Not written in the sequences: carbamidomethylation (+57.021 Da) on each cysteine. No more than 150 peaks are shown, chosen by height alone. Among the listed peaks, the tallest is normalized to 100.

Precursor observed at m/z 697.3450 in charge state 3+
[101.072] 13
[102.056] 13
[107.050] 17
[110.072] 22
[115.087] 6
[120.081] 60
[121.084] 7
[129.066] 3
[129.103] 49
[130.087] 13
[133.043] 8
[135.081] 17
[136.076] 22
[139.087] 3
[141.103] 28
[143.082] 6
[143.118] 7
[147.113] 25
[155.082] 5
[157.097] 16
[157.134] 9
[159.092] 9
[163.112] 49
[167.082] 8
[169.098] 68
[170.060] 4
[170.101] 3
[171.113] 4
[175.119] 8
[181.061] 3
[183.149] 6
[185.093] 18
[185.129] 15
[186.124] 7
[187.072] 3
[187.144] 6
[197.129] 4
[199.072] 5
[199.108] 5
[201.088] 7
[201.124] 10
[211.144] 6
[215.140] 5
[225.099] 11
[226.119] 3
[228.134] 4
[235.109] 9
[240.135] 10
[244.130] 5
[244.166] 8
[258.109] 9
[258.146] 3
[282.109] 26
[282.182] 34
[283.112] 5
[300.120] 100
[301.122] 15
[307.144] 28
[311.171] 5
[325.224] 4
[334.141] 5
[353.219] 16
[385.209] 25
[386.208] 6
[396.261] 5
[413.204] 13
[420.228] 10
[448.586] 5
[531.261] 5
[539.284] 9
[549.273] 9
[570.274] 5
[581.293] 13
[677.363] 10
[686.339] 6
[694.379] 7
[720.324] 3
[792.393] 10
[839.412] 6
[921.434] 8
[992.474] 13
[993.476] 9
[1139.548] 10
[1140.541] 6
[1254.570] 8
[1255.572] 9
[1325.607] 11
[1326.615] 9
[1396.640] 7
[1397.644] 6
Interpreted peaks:
- y(1) +K, 147.113
- y(2) +C, 307.144
- y(3) +I, 420.228
- y(4) +E, 549.273
- y(5) +K, 677.363
- y(6) +D, 792.393
- y(7) +E, 921.434
- y(8) +A, 992.474
- y(9) +F, 1139.548
- y(9)²⁺, 570.274
- y(10) +D, 1254.570
- y(11) +A, 1325.607
- y(12) +A, 1396.640
- y(15)²⁺ +PAL, 839.412
- b(2) +PS, 185.093
- b(3) +D, 300.120
- b(4) +L, 413.204
- b(6) +PA, 581.293
- b(7) +L, 694.379
- y(1)-H2O, 129.103
- y(1)-NH3, 130.087
- y(4)-H2O, 531.261
- b(2)-H2O, 167.082
- b(3)-H2O, 282.109
- a(2), 157.097
- a(4), 385.209
- int. AA-CO, 115.087
- int. PA-CO, 141.103
- int. AA, 143.082
- int. AL-CO, 157.134
- int. PA, 169.098
- int. LP-CO, 183.149
- int. AL, 185.129
- int. AD, 187.072
- int. AE, 201.088
- int. LP, 211.144
- int. KE-H2O, 240.135
- int. DK, 244.130
- int. AAD, 258.109
- int. KE, 258.146
- int. LPA, 282.182
- int. ADF, 334.141
- int. PALA, 353.219
- int. PALAAD, 539.284
- Imm-E, 102.056
- Imm-F, 120.081
- Imm-C(cam), 133.043
- Imm-F iso1, 121.084
- int. PA iso1, 170.101
- b(3)-H2O iso1, 283.112
- b(3) iso1, 301.122
- a(4) iso1, 386.208
- y(8) iso1, 993.476
- y(9) iso1, 1140.541
- y(10) iso1, 1255.572
- y(11) iso1, 1326.615
- y(12) iso1, 1397.644
Peptide call: PSDLPALAADFAEDKEICK
Probability: 99%
Modifications: only the fixed ones | Monoisotopic mass: 2089.0038 Da | Mass error: +4.5 ppm | Share of listed intensity explained: 74% | Cleavages seen: 16 of 18 | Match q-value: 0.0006 | Stretches of unproven order: P1-S2, P5-A6

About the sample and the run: Sample: Equus caballus. The sample: material: synovial fluid; extract: native (no depletion). Peptides were generated by digestion with trypsin. Data were collected on Q Exactive.